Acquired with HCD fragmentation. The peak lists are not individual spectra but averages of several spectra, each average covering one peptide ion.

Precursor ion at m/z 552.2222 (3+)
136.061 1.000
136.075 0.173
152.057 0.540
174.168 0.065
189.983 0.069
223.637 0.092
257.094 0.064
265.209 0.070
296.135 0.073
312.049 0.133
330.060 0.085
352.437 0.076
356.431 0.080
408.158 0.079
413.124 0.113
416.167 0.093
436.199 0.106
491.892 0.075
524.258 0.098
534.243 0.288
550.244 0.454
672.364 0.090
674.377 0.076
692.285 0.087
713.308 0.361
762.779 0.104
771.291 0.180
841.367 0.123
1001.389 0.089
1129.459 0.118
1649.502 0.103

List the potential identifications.
IC(cam)DHQC(cam)QYNC(cam)TR - 99%

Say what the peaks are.
imm Y 136.075; int. C(cam)DH 413.124; y3 436.199; y4 550.244; y5 713.308; y11-NH3²⁺ 762.779; y11²⁺ 771.291; y6 841.367; y7 1001.389; y8 1129.459